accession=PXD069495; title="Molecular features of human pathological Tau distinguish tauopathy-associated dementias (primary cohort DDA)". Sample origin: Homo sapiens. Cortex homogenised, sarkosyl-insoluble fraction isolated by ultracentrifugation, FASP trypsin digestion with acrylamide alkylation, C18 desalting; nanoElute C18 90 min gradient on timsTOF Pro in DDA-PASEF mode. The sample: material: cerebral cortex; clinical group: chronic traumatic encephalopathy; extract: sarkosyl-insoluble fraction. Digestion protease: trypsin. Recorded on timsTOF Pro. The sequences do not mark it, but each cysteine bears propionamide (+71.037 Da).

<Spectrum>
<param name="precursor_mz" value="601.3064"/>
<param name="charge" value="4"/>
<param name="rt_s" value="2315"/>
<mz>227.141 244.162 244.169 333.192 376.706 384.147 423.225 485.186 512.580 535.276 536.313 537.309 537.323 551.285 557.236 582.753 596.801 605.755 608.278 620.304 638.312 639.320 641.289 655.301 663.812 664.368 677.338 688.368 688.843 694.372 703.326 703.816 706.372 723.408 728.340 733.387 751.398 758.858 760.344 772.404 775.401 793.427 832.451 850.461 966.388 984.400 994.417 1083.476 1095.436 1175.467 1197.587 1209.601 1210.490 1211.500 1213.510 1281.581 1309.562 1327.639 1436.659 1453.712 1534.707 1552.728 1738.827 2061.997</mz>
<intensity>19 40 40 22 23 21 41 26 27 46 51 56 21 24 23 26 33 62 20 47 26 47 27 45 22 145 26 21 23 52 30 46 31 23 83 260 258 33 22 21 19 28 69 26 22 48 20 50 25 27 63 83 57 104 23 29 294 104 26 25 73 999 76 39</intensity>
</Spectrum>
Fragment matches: y2 244.169; y10 1197.587; y12^2 728.340; y13 1552.728; y15 1738.827; b5 536.313; b6 664.368; b7 751.398; b8 850.461; y2-NH3 227.141; y11-NH3^2 655.301; y13-H2O 1534.707; b7-H2O 733.387; b8-H2O 832.451; a7 723.408; p-H2O^4 596.801; internal PEPV 423.225; internal PEEE 485.186; internal PEPVQ 551.285; internal PEPVQS 638.312
Sequence: IPEPVQSVPEEESHRESEVPK
Chance of being right: 90%
Other contenders: n/a
Modified residues: none
Molecular formula: C103H164N28O38
Precursor mass error: +8.5 ppm
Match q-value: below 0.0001
From protein: Ankyrin-2 (ANK2, Q01484)
Protein's organism: Homo sapiens
Neutral mass: 2401.196 Da
Residues whose order the peaks leave open: I1-V5, E12-V19, P20-K21